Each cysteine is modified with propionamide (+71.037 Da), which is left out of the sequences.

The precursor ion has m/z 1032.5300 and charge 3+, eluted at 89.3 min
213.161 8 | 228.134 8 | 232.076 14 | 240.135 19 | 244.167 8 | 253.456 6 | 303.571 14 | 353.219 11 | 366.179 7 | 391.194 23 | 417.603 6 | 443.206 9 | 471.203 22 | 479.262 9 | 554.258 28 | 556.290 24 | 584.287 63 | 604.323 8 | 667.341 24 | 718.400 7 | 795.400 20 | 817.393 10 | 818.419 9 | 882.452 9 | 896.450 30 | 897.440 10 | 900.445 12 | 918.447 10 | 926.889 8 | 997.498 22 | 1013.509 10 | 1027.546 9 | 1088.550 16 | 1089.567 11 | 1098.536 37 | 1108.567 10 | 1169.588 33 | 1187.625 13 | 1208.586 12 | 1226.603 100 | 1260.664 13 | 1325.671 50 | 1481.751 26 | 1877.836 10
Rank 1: GCPAALPLSNLYETLGVVGATTTQLYTDR 99%
PTMs: only the fixed ones | Molecular formula: C136H219N35O45S | Monoisotopic mass: 3094.5645 Da | Precursor mass error: +1.2 ppm | Matched intensity: 71% | Bonds covered: 14 of 28 | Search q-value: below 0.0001 | Protein match: Transforming growth factor-beta-induced protein ig-h3 (TGFBI, P55906) | Organism: Bos taurus | Order taken from the database: G1-C2, P3-A5, P7-L15, G16-V17, T27-R29
What each peak is: int(NL) 228.134; b2 232.076; int(PAA) 240.135; int(PAAL) 353.219; y3 391.194; a5 443.206; b5 471.203; y4 554.258; a6 556.290; b6 584.287; y5 667.341; y6 795.400; y7 896.450; y8 997.498; y9 1098.536; y10 1169.588; y11-H2O 1208.586; y11 1226.603; y12 1325.671; y14 1481.751

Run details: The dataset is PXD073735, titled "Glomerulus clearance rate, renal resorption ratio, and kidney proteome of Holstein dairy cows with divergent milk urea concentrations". Biological source: Bos taurus. Proteolytic enzyme: trypsin. Instrument for these spectra: Q Exactive HF.